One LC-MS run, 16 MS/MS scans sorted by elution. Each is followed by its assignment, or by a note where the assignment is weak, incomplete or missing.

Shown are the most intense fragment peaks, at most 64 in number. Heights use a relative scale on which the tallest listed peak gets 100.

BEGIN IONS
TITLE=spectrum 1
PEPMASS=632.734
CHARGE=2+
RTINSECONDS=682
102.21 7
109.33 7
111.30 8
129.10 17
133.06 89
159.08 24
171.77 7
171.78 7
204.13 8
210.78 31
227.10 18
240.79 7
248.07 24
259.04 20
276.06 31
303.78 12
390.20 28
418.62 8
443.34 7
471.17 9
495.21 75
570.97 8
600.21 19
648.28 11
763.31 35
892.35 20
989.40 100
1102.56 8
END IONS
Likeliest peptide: DC(cam)PEDEEKGGD(me) [moderate]; DC(cam)PEDEEK(me)GGD [very weak]
Peak assignments, taking the likeliest candidate: 227.10: int(PE) | 248.07: a2 | 276.06: b2 | 390.20: y4 | 471.17: int(PEDE) | 495.21: y9^2 | 600.21: int(PEDEE) | 648.28: y6 | 763.31: y7 | 892.35: y8 | 989.40: y9

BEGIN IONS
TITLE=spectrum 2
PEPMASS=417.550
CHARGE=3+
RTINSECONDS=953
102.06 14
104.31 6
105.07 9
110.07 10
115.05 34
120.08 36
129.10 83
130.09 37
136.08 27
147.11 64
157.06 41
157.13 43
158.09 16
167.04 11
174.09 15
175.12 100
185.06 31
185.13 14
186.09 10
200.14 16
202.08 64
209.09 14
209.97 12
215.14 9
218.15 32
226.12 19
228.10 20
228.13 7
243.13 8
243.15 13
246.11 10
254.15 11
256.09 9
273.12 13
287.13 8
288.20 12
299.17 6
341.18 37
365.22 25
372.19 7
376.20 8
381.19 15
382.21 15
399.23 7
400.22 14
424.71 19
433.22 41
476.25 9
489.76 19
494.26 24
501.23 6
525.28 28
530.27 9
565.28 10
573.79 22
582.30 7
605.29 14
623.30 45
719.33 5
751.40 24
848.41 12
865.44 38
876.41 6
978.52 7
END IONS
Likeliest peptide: unknown

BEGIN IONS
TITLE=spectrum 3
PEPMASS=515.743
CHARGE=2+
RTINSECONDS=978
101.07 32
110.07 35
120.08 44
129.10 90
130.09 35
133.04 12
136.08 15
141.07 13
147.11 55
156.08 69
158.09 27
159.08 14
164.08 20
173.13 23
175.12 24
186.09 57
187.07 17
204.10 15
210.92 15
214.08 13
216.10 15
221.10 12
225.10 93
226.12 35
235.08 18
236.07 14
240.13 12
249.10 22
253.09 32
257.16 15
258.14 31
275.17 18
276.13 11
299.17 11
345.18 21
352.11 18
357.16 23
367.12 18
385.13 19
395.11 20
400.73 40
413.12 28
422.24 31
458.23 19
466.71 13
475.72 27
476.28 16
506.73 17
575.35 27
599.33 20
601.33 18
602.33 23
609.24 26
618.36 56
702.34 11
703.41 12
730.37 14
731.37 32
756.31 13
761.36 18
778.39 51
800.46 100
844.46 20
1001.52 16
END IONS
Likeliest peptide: N(deam)HC(cam)PVFQK [very strong]
Peak assignments: 101.07: imm(Q) | 110.07: imm(H) | 120.08: imm(F) | 129.10: y1-H2O | 130.09: y1-NH3 | 133.04: imm(C(cam)) | 147.11: y1 | 225.10: a2 | 235.08: b2-H2O | 236.07: b2-NH3 | 253.09: b2 | 257.16: y2-H2O | 258.14: y2-NH3 | 275.17: y2 | 357.16: int(C(cam)PV) | 385.13: a3 | 395.11: b3-H2O | 413.12: b3 | 422.24: y3 | 458.23: y7^2 | 506.73: precursor-H2O^2 | 601.33: y5-NH3 | 609.24: b5 | 618.36: y5 | 756.31: b6 | 761.36: y6-NH3 | 778.39: y6

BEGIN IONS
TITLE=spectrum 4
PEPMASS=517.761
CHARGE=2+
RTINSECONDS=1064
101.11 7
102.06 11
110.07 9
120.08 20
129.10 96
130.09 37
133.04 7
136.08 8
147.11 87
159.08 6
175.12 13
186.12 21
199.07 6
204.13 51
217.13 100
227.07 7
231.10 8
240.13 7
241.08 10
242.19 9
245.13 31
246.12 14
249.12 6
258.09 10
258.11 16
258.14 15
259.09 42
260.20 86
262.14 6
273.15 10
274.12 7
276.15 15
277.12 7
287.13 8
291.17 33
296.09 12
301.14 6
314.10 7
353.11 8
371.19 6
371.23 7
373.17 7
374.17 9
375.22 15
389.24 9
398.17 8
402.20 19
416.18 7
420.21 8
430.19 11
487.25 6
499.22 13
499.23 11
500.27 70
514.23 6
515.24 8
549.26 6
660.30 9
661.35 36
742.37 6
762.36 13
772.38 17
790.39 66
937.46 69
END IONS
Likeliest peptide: PFEGTQVEK [very strong]
Peak assignments: 101.11: imm(K) | 102.06: imm(E) | 120.08: imm(F) | 129.10: y1-H2O | 130.09: y1-NH3 | 147.11: y1 | 159.08: int(GT) | 217.13: a2 | 245.13: b2 | 249.12: int(FE-CO) | 258.14: y2-H2O | 276.15: y2 | 277.12: int(FE) | 287.13: int(GTQ) | 374.17: b3 | 375.22: y3 | 416.18: int(EGTQ) | 514.23: b5-H2O | 660.30: b6 | 661.35: y6 | 772.38: y7-H2O | 790.39: y7 | 937.46: y8

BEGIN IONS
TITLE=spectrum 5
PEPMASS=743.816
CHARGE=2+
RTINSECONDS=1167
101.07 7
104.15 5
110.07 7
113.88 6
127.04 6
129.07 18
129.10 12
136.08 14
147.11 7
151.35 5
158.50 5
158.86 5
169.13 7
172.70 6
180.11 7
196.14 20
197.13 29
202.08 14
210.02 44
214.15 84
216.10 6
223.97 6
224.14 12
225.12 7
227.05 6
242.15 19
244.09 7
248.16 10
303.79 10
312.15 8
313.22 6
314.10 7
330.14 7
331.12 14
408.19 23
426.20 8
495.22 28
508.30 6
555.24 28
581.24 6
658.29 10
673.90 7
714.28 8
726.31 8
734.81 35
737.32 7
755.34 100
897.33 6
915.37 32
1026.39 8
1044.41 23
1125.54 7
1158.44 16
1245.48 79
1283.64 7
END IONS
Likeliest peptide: QISNEC(cam)PYSC(cam)TK [very strong]
Peak assignments: 101.07: a1 | 129.10: y1-H2O | 136.08: imm(Y) | 147.11: y1 | 202.08: int(SN) | 214.15: a2 | 216.10: int(NE-CO) | 224.14: b2-H2O | 225.12: b2-NH3 | 242.15: b2 | 244.09: int(NE) | 248.16: y2 | 312.15: b3-NH3 | 331.12: int(SNE) | 408.19: y3 | 426.20: b4-NH3 | 495.22: y4 | 555.24: b5-NH3 | 658.29: y5 | 714.28: b6-H2O | 734.81: precursor-H2O^2 | 737.32: y6-H2O | 755.34: y6 | 915.37: y7 | 1026.39: y8-H2O | 1044.41: y8 | 1158.44: y9 | 1245.48: y10

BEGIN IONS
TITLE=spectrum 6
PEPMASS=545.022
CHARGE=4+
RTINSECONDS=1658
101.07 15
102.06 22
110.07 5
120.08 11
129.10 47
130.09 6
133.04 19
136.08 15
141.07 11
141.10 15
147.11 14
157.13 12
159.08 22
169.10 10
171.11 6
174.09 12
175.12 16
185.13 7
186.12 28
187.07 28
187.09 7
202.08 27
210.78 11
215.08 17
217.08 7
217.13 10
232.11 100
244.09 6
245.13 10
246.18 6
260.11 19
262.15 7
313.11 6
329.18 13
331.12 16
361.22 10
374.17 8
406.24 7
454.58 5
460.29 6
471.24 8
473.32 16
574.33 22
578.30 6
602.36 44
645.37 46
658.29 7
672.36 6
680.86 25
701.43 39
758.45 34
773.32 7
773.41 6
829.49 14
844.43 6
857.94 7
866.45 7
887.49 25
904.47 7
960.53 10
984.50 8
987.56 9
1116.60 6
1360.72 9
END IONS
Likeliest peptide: C(cam)VGEGEGKPFEGTQVEK(cam)IR [moderate]
Peak assignments: 101.07: imm(Q) | 102.06: imm(E) | 120.08: imm(F) | 133.04: a1 | 175.12: y1 | 232.11: a2 | 244.09: int(GEG) | 260.11: b2 | 329.18: int(TQV) | 374.17: int(PFE) | 406.24: y6-H2O^2 | 473.32: y3 | 602.36: y4 | 680.86: y11^2 | 701.43: y5 | 829.49: y6 | 857.94: y15-NH3^2 | 866.45: y15^2 | 987.56: y8 | 1116.60: y9 | 1360.72: y11

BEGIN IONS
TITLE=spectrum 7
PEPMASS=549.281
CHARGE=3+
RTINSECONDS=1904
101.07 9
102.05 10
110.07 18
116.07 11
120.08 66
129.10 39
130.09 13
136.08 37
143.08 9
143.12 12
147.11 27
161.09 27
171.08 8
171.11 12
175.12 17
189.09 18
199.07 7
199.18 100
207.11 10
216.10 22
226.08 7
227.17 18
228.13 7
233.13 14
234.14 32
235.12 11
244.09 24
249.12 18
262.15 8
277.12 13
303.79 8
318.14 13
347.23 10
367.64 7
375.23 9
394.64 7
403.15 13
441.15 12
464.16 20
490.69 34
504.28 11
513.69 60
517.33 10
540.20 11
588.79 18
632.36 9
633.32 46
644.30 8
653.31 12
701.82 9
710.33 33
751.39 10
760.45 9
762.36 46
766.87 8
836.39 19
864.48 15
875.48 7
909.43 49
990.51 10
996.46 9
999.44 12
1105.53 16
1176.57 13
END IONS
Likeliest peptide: LINEADDDKDGLLSK [very strong]
Peak assignments: 102.05: imm(E) | 129.10: y1-H2O | 130.09: y1-NH3 | 147.11: y1 | 199.18: a2 | 227.17: b2 | 234.14: y2 | 347.23: y3 | 517.33: y5 | 588.79: y11^2 | 632.36: y6 | 644.30: y12-H2O^2 | 653.31: y12^2 | 701.82: y13-NH3^2 | 710.33: y13^2 | 760.45: y7 | 766.87: y14^2 | 875.48: y8 | 990.51: y9 | 996.46: b9-H2O | 1105.53: y10 | 1176.57: y11

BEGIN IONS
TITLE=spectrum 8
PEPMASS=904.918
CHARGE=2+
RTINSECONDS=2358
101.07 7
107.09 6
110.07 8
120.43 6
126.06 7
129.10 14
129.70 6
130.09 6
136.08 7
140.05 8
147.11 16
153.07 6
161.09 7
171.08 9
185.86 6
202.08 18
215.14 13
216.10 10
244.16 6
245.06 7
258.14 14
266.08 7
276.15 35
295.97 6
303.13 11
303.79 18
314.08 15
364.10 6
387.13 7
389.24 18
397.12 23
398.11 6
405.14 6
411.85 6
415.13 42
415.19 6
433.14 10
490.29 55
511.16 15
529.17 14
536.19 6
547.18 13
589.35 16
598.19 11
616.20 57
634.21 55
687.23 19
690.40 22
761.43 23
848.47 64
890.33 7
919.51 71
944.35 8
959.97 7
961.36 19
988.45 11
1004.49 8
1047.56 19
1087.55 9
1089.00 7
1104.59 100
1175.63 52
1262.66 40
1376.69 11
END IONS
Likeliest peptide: C(pyrocam)TSTNSAGQASATVTIEK [moderate]
Peak assignments: 101.07: imm(Q) | 129.10: y1-H2O | 130.09: y1-NH3 | 147.11: y1 | 202.08: int(NS) | 215.14: int(TI) | 216.10: int(TN) | 245.06: b2 | 258.14: y2-H2O | 276.15: y2 | 303.13: int(STN) | 314.08: b3-H2O | 389.24: y3 | 405.14: a4 | 415.13: b4-H2O | 433.14: b4 | 490.29: y4 | 529.17: b5-H2O | 547.18: b5 | 589.35: y5 | 616.20: b6-H2O | 634.21: b6 | 687.23: b7-H2O | 690.40: y6 | 761.43: y7 | 848.47: y8 | 890.33: b9 | 919.51: y9 | 944.35: b10-NH3 | 961.36: b10 | 1047.56: y10 | 1087.55: y11-NH3 | 1104.59: y11 | 1175.63: y12 | 1262.66: y13 | 1376.69: y14

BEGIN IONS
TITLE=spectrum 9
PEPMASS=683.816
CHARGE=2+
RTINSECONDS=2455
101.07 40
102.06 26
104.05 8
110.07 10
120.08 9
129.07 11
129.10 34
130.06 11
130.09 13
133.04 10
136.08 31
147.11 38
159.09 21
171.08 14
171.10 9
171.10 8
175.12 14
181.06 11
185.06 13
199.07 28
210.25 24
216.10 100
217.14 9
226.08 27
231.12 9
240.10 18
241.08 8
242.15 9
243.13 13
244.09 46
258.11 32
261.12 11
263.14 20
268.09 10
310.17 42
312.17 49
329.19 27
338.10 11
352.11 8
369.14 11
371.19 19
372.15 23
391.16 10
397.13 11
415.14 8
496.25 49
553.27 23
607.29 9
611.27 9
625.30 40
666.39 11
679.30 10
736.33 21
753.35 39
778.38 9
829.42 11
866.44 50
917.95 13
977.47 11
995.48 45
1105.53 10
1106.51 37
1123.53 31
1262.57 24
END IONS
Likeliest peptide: NEQELQEWYK [very strong]
Peak assignments: 101.07: imm(Q) | 102.06: imm(E) | 129.10: y1-H2O | 130.09: y1-NH3 | 136.08: imm(Y) | 147.11: y1 | 159.09: imm(W) | 216.10: a2 | 226.08: b2-H2O | 240.10: int(EQ-H2O) | 242.15: int(LQ) | 243.13: int(EL) | 244.09: b2 | 258.11: int(EQ) | 310.17: y2 | 371.19: int(QEL) | 372.15: b3 | 496.25: y3 | 553.27: y8-H2O^2 | 607.29: y4-H2O | 625.30: y4 | 736.33: y5-NH3 | 753.35: y5 | 866.44: y6 | 977.47: y7-H2O | 995.48: y7 | 1105.53: y8-H2O | 1106.51: y8-NH3 | 1123.53: y8

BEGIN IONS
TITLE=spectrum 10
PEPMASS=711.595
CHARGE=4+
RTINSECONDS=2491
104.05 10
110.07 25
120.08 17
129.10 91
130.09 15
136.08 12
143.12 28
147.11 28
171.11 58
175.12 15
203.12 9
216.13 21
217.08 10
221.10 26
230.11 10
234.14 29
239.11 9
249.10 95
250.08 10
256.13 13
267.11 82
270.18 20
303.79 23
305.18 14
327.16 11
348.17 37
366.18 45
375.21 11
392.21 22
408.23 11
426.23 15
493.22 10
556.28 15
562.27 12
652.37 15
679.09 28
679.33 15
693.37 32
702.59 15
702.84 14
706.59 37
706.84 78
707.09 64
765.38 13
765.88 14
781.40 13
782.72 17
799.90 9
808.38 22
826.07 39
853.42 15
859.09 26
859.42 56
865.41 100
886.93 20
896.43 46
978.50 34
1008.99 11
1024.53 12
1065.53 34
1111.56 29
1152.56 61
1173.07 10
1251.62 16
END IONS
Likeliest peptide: KDGTHYTM(ox)TQKHFLYDPSANVSASK as its M+1 isotope [moderate]; KDGTHYTMTQKH(ox)FLYDPSANVSASK as its M+1 isotope [very weak]; KDGTH(ox)YTMTQKHFLYDPSANVSASK as its M+1 isotope [very weak]
Peak assignments, taking the likeliest candidate: 104.05: imm(M) | 110.07: imm(H) | 120.08: imm(F) | 129.10: y1-H2O | 130.09: y1-NH3 | 136.08: imm(Y) | 147.11: y1 | 216.13: a2 | 234.14: y2 | 256.13: int(PSA) | 305.18: y3 | 392.21: y4 | 706.84: precursor-H2O^4 | 707.09: precursor-NH3^4 | 1152.56: y20^2 | 1251.62: y12

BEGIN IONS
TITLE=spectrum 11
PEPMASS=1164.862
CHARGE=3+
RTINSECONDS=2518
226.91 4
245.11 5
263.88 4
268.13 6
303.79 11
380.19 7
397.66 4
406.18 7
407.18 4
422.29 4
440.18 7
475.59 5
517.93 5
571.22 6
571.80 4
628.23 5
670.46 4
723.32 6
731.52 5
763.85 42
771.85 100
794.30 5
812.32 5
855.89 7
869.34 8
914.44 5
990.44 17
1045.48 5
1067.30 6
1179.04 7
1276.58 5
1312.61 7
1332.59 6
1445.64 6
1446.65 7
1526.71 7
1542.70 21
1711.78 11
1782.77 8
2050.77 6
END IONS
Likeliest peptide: GPP(ox)GDMGPSGP(ox)PGP(ox)PGPPGQPAPP(ox)GPSTP(ox)C(cam)PTIC(cam)AR [very weak]
Peak assignments: 268.13: b3 | 380.19: int(PPGQ) | 406.18: y3 | 440.18: b5 | 571.22: b6 | 628.23: b7 | 723.32: y13^2 | 771.85: y14^2 | 794.30: b9-H2O | 812.32: b9 | 855.89: y16^2 | 869.34: b10 | 990.44: y8 | 1045.48: y20^2 | 1179.04: y23^2 | 1312.61: y26^2 | 1332.59: y12 | 1445.64: y13 | 1446.65: y13 13C | 1542.70: y14 | 1782.77: b20

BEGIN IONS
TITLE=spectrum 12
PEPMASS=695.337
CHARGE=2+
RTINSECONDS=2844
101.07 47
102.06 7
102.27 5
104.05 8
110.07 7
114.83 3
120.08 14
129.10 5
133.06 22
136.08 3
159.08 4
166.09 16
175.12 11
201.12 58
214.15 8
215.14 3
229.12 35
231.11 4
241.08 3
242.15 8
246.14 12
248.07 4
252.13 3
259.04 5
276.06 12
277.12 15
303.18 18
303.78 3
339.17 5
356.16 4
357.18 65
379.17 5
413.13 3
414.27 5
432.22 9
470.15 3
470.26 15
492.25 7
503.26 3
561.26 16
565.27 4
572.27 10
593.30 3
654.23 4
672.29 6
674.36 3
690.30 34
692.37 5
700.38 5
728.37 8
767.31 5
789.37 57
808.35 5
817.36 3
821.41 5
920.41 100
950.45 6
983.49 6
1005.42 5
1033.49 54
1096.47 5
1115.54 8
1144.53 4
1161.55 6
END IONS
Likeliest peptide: unknown

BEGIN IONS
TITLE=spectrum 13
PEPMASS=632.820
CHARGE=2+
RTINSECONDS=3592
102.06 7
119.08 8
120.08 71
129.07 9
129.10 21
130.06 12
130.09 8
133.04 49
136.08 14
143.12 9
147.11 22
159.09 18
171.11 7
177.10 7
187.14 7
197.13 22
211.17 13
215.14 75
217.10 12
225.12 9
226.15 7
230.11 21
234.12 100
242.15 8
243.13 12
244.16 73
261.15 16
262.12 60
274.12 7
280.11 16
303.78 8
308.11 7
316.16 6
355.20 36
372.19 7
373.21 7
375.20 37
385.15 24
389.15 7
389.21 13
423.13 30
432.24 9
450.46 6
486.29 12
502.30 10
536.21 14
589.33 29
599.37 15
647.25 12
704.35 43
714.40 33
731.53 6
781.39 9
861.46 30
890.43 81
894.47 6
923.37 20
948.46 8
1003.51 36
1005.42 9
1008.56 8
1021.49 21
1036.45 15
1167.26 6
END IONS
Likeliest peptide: EIC(cam)FDLIEPK as its M+1 isotope [very strong]
Peak assignments: 102.06: a1 | 120.08: imm(F) | 129.10: y1-H2O | 130.09: y1-NH3 | 133.04: imm(C(cam)) | 147.11: y1 | 215.14: a2 | 225.12: b2-H2O | 226.15: y2-H2O | 243.13: b2 | 244.16: y2 | 355.20: y3-H2O | 373.21: y3 | 385.15: b3-H2O | 423.13: int(C(cam)FD) | 486.29: y4 | 536.21: int(IC(cam)FD) | 599.37: y5 | 647.25: b5-H2O | 714.40: y6 | 861.46: y7 | 1021.49: y8

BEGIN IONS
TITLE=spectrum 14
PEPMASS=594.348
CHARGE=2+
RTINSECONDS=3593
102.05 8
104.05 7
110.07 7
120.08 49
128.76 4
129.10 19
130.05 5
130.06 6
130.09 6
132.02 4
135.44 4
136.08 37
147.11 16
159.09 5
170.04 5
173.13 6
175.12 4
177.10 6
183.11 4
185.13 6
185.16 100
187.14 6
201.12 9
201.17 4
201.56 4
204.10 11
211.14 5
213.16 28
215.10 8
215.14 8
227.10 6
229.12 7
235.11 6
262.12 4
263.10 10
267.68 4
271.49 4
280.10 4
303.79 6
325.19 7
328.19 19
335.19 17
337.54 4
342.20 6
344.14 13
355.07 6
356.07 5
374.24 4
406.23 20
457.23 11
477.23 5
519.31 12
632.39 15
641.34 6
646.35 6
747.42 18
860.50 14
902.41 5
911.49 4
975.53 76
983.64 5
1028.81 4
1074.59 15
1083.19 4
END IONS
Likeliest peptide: LVDLDLLASTK [very strong]
Peak assignments: 129.10: y1-H2O | 130.09: y1-NH3 | 147.11: y1 | 185.13: int(LA) | 185.16: a2 | 201.12: int(DL-CO) | 213.16: b2 | 215.10: int(VD) | 229.12: int(DL) | 328.19: b3 | 335.19: y3 | 342.20: int(LDL) | 344.14: int(DLD) | 406.23: y4 | 457.23: int(DLDL) | 519.31: y5 | 632.39: y6 | 747.42: y7 | 860.50: y8 | 975.53: y9 | 1074.59: y10

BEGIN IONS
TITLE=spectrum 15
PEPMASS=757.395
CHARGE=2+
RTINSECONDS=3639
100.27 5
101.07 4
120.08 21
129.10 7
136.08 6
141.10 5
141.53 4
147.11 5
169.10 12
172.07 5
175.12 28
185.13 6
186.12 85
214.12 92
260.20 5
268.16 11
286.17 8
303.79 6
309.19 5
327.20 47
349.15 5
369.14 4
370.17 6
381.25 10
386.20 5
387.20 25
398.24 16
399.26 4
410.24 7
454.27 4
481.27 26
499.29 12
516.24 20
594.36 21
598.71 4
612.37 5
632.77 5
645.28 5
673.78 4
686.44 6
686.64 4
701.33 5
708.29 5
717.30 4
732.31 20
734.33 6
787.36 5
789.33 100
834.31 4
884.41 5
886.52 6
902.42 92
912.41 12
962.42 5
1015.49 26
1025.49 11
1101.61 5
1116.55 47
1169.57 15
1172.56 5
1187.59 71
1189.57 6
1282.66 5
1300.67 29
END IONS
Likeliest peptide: NVIATILGSEEPDR [moderate]
Peak assignments: 175.12: y1 | 185.13: int(IA) | 186.12: a2 | 214.12: b2 | 268.16: int(IAT-H2O) | 286.17: int(IAT) | 309.19: b3-H2O | 327.20: b3 | 370.17: y3-NH3 | 387.20: y3 | 398.24: b4 | 399.26: int(IATI) | 481.27: b5-H2O | 499.29: b5 | 516.24: y4 | 594.36: b6-H2O | 612.37: b6 | 645.28: y5 | 732.31: y6 | 789.33: y7 | 884.41: y8-H2O | 902.42: y8 | 1015.49: y9 | 1116.55: y10 | 1169.57: y11-H2O | 1187.59: y11 | 1282.66: y12-H2O | 1300.67: y12

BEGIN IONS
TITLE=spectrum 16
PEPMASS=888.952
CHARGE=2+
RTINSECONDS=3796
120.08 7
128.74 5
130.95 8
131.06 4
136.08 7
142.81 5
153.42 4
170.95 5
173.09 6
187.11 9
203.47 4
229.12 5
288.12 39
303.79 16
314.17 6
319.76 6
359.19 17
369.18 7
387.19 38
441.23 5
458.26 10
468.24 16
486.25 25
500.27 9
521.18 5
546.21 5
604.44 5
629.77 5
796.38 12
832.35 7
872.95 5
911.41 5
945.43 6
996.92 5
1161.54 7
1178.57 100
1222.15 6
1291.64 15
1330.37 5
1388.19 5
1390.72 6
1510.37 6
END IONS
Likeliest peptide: TADVVIPGLDNYGDLSK [strong]
Peak assignments: 136.08: imm(Y) | 173.09: b2 | 229.12: int(LD) | 288.12: b3 | 314.17: int(DVV) | 359.19: a4 | 369.18: b4-H2O | 387.19: b4 | 458.26: a5 | 468.24: b5-H2O | 486.25: b5 | 796.38: y7 | 911.41: y8 | 1161.54: y11-NH3 | 1178.57: y11 | 1291.64: y12 | 1390.72: y13

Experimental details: Biological source: Actinia fragacea. Protein digestion was performed with trypsin. Instrument used: Q Exactive HF. Fragmentation used: HCD.